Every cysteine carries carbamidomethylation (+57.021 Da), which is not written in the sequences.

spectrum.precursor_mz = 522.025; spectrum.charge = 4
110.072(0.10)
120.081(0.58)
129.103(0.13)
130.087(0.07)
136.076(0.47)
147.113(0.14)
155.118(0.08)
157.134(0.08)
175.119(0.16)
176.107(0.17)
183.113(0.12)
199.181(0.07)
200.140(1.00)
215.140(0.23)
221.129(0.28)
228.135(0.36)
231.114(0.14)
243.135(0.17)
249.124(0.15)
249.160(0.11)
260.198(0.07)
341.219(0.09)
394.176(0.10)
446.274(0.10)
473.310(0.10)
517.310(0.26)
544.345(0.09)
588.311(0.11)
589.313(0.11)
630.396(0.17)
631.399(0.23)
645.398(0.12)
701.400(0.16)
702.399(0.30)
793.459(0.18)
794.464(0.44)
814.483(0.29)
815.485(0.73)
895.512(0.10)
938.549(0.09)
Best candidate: LEVQYFHDHATVTAAAALK
Confidence: 90%
Mods: none; Chemical formula: C95H145N25O28; Monoisotopic mass: 2084.0691 Da; Intensity explained: 27%; Order not fixed by the main ion series: L1-E2, V3-V12
Explained peaks: [(110.072, "imm(H)"), (120.081, "imm(F)"), (129.103, "y1-H2O"), (130.087, "y1-NH3"), (136.076, "imm(Y)"), (147.113, "y1"), (215.140, "a2"), (243.135, "b2"), (260.198, "y2"), (473.310, "y5"), (544.345, "y6"), (645.398, "y7")]
Likely interfering peptide: FTYLASAIR, 2+, precursor 521.29. Ions: y1 175.119, b2 249.124, y4 446.274, y5 517.310, y6 630.396, y7 793.459

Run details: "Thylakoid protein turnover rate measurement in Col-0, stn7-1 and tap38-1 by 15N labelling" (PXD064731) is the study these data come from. The specimen is from Arabidopsis thaliana. Recorded for this sample: strain: Col-0; genotype: wild type; treatment: 15N metabolic labelling. Digested with trypsin. The instrument was Orbitrap Exploris 240, and the fragmentation method was HCD.